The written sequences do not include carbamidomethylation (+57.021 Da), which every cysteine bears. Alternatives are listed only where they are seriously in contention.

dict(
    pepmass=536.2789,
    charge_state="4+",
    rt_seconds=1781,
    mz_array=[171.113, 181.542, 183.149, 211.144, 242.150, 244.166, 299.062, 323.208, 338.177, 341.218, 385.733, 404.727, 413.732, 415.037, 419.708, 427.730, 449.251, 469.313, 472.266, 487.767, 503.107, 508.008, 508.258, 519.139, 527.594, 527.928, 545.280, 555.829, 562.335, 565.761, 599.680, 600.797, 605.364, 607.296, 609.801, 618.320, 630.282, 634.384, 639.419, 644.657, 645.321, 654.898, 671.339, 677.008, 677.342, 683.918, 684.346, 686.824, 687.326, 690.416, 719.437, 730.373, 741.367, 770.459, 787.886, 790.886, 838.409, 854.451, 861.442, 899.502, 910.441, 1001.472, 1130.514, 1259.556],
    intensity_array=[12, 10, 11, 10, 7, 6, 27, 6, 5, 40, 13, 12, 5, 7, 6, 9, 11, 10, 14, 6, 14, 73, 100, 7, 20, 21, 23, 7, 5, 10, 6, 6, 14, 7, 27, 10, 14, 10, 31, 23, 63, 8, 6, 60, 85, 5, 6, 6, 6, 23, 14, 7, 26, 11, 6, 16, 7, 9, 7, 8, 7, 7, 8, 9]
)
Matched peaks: 244.166 is y2 +PK | 341.218 is y3 +P | 171.113 is y3++ | 469.313 is y4 +K | 639.419 is y6 +GI | 770.459 is y7 +M | 385.733 is y7++ | 899.502 is y8 +E | 790.886 is y13++ | 527.594 is y13+++ | 644.657 is y16+++ +LTH | 677.008 is y17+++ +P | 508.008 is y17++++ | 211.144 is b2 +LP | 562.335 is b5 +LTH | 686.824 is b11++ | 323.208 is y3-H2O | 183.149 is a2 | 449.251 is internal-PLTH | 508.258 is y17++++ 13C | 527.928 is y13+++ 13C | 677.342 is y17+++ 13C | 687.326 is b11++ 13C
Proposed peptides: {"LPLTHPEYYEEMGIKPPK": 0.99}
Mods: none | Formula: C100H152N22O28S | Calculated mass: 2141.0867 Da | Matched intensity: 55% | Bonds covered: 9 of 17 | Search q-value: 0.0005 | Source protein: 26S proteasome regulatory subunit 4 (PSMC1, P62191) | Position in protein: 203-220 | Organism: Homo sapiens | Measured neutral mass: 2141.086 Da | Specificity: one end was not made by the enzyme | Order taken from the database: L3-H5, P6-E10, G13-I14, P17-K18

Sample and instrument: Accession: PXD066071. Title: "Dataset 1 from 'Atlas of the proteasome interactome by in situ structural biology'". Organism(s): Homo sapiens. The sample: treatment: in situ SDA crosslinking with UV; fraction: SEC fraction 7. For digestion, trypsin was used. Acquisition was done on Orbitrap Eclipse.